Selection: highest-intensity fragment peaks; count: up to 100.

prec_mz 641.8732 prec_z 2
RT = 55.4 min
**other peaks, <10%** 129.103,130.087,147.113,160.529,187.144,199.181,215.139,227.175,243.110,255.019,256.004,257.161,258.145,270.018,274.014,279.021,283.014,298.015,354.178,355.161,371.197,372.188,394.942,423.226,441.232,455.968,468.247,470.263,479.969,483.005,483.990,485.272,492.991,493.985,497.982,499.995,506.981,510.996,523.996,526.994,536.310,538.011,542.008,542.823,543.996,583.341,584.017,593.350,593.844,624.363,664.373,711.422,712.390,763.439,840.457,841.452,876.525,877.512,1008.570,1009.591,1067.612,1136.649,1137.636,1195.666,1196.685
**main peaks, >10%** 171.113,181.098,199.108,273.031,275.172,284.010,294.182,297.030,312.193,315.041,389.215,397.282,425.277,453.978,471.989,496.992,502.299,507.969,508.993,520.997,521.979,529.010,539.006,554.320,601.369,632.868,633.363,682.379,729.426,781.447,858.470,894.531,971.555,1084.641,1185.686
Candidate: PTLLEQVLNQK
Certainty: 0.99
Lower-ranked matches: none in contention
Calculated mass: 1281.7293 Da; Share of listed intensity explained: 60%; Protein match: Regulatory factor X-associated protein (RFXAP, O00287); Species: Homo sapiens; Observed mass: 1281.732 Da; Stretches of unproven order: none
Fragment annotation: 147.113: y1, 275.172: y2, 389.215: y3, 502.299: y4, 601.369: y5, 729.426: y6, 858.470: y7, 971.555: y8, 1084.641: y9, 542.823: y9^2, 1185.686: y10, 593.350: y10^2, 199.108: b2, 312.193: b3, 425.277: b4, 554.320: b5, 682.379: b6, 781.447: b7, 894.531: b8, 1008.570: b9, 129.103: y1-H2O, 130.087: y1-NH3, 257.161: y2-H2O, 258.145: y2-NH3, 372.188: y3-NH3, 485.272: y4-NH3, 840.457: y7-H2O, 1067.612: y9-NH3, 181.098: b2-H2O, 294.182: b3-H2O, 536.310: b5-H2O, 664.373: b6-H2O, 763.439: b7-H2O, 876.525: b8-H2O, 877.512: b8-NH3, 171.113: a2, 397.282: a4, 632.868: precursor-H2O^2, 633.363: precursor-NH3^2, 187.144: internal TL-CO, 199.181: internal LL-CO, 215.139: internal TL, 227.175: internal LL, 243.110: internal NQ, 470.263: internal LEQV

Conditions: The analysed material came from Homo sapiens. For digestion, trypsin was used. Fragmented using HCD.